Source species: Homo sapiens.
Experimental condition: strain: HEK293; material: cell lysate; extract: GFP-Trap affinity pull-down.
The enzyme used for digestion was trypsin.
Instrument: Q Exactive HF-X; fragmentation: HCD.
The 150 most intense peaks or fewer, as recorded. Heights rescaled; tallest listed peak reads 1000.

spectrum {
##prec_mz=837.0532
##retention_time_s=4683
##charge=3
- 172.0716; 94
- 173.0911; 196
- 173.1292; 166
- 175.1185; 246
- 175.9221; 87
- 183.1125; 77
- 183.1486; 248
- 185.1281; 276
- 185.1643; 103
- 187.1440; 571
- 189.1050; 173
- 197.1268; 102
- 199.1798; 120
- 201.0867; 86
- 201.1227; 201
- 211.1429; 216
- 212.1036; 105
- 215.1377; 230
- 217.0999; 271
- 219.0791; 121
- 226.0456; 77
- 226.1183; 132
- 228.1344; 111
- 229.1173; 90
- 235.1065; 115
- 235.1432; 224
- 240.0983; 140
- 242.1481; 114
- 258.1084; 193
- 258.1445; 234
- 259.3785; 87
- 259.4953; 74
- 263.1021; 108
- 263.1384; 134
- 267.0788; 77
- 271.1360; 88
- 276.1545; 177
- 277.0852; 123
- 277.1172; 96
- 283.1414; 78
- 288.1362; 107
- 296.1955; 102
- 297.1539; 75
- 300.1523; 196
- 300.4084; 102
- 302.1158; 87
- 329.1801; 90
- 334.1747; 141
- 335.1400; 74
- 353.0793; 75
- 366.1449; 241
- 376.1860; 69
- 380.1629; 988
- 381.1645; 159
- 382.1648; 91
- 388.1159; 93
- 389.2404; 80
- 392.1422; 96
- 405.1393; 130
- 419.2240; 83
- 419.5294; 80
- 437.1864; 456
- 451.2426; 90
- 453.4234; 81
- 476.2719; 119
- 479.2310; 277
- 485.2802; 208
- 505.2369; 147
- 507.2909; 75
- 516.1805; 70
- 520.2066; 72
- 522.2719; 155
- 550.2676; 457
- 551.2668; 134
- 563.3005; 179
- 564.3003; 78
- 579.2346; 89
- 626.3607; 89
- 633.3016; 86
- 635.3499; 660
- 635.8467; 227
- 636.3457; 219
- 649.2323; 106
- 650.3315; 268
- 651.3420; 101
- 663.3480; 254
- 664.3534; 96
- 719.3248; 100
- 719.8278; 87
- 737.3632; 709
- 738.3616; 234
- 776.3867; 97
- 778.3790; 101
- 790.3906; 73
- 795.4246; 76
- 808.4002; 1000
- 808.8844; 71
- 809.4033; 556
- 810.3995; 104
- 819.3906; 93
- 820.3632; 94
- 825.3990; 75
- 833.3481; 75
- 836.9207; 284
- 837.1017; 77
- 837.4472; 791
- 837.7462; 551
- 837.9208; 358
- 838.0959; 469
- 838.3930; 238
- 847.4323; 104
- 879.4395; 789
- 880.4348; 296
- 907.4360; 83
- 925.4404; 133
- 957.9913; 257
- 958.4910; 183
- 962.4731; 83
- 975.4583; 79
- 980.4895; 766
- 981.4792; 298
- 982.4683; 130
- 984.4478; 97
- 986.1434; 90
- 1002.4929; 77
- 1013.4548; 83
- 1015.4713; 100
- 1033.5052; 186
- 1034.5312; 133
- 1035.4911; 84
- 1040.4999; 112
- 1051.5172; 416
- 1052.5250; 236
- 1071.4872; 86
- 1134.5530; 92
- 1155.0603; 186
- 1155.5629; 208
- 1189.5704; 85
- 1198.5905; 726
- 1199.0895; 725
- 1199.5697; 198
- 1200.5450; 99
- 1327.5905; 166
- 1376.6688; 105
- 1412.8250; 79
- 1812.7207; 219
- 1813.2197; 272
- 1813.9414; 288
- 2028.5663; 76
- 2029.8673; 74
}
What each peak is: 276.1545 is y2 +EK; 389.2404 is y3 +L; 476.2719 is y4 +S; 563.3005 is y5 +S; 650.3315 is y6 +S; 737.3632 is y7 +S; 808.4002 is y8 +A; 879.4395 is y9 +A; 980.4895 is y10 +T; 1051.5172 is y11 +A; 1327.5905 is y13 +EM[Oxidation]; 217.0999 is b2 +LC; 380.1629 is b3 +Y; 479.2310 is b4 +V; 550.2676 is b5 +A; 663.3480 is b6 +L; 778.3790 is b7 +D; 925.4404 is b8 +F; 258.1445 is y2-H2O; 633.3016 is y6-NH3; 790.3906 is y8-H2O; 962.4731 is y10-H2O; 1033.5052 is y11-H2O; 1134.5530 is y12-CH4SO; 719.3248 is y14-H2O^2+; 907.4360 is b8-H2O; 189.1050 is a2; 522.2719 is a5; 300.1523 is internal ALD; 334.1747 is internal YVA; 366.1449 is internal CYV; 376.1860 is internal LDF; 392.1422 is internal DFE; 405.1393 is internal QEM[Oxidation]; 437.1864 is internal CYVA; 381.1645 is b3 13C; 382.1648 is b3 13C2; 551.2668 is b5 13C; 564.3003 is y5 13C; 664.3534 is b6 13C; 719.8278 is y14-H2O^2+ 13C; 738.3616 is y7 13C; 809.4033 is y8 13C; 810.3995 is y8 13C2; 1052.5250 is y11 13C
Best hit: LCYVALDFEQEM[Oxidation]ATAASSSSLEK (prob. 0.99)
Mods: oxidation on M12; Molecular formula: C107H169N25O40S2; Calculated mass: 2508.1400 Da; Share of listed intensity explained: 40%; Backbone bonds with an ion: 18 of 22; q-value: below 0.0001; Order taken from the database: L1-C2, E9-Q10, E11-M12, E22-K23